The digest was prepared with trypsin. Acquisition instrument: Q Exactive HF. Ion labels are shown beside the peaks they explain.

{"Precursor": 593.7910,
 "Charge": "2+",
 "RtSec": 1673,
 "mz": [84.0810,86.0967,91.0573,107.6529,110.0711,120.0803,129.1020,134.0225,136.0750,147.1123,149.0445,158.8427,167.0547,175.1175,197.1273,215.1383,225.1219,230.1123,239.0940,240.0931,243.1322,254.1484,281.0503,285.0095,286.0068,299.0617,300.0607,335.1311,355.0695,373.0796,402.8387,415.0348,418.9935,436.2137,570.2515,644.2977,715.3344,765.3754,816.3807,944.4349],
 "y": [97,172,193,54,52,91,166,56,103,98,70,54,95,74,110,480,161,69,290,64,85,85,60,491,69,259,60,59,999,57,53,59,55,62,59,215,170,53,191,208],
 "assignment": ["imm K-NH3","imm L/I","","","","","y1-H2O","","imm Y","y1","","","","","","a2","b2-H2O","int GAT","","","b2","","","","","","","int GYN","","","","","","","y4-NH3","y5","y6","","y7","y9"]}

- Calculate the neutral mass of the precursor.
  A neutral mass of 1185.567 Da follows from (m/z − 1.00728) × 2.

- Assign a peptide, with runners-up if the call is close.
  * ELGATAGYNYK | very strong

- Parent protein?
  Enoyl reductase (ER) domain-containing protein (ASPBRDRAFT_71573, A0A1L9UUS3), residues 190 to 200.

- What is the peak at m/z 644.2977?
  m/z 644.2977 is y5: the last 5 residues (GYNYK), charge 1+.